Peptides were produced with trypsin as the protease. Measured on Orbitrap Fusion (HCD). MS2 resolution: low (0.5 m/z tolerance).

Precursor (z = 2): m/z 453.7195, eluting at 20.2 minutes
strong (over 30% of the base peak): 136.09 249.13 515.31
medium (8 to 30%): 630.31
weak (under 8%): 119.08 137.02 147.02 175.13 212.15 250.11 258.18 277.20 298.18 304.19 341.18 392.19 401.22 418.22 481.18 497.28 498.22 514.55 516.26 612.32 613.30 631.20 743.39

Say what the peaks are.
175.13 y1, 304.19 y2, 418.22 y3, 515.31 y4, 258.18 y4²⁺, 630.31 y5, 743.39 y6, 277.20 b2, 392.19 b3, 401.22 y3-NH3, 497.28 y4-H2O, 498.22 y4-NH3, 612.32 y5-H2O, 249.13 a2, 516.26 y4 isotope, 631.20 y5 isotope

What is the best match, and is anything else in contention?
YLDPNER
How sure: very high, 99%

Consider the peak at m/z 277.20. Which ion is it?
Ion: b2. m/z: 277.20. Corresponds to the first 2 residues (YL), charge 1+.

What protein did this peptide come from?
Large ribosomal subunit assembly factor BipA (typA, A0A147HUT3, Sphingomonas sanguinis), residues 598 to 604; the same sequence is also encoded elsewhere (other genes: 1).

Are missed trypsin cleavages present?
Missed cleavages: none.